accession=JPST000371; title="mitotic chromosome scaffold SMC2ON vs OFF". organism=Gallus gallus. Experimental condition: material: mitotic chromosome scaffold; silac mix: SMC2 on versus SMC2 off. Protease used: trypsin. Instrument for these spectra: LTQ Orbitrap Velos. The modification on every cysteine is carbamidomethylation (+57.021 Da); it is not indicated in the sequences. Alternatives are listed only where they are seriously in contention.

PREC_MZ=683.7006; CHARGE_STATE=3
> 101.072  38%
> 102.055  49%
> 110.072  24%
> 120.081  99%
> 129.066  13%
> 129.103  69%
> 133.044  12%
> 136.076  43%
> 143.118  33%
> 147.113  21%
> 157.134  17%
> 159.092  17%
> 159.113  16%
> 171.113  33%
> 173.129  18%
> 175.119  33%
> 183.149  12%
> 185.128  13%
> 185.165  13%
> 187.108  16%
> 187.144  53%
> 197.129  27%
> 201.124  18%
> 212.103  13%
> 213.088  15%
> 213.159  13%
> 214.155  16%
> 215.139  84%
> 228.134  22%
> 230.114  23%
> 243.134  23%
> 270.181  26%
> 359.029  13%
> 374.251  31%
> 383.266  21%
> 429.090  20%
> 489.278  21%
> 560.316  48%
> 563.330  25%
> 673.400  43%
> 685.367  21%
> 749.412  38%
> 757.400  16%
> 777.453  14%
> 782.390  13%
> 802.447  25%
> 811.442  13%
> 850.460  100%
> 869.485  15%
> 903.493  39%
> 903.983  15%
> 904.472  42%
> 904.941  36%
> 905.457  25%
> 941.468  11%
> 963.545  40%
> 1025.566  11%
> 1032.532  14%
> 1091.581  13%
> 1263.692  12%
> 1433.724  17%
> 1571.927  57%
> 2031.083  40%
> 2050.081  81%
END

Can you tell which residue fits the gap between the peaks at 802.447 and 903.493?
The gap amounts to 101.046; the matching residue is threonine (T) at residue mass 101.048.

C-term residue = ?
Residue: lysine (K).

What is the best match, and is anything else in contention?
EISGLKELFETELADARK
Reliability: almost certain, 99%

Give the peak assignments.
y1	147.113
y3	374.251
y4	489.278
y5	560.316
y6	673.400
y7	802.447
y8	903.493
y9	1032.532
y16++	903.983
b2	243.134
y1-H2O	129.103
a1	102.055
a2	215.139
imm. F	120.081

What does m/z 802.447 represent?
m/z 802.447: y7, the last 7 residues (ELADARK), charge 1+.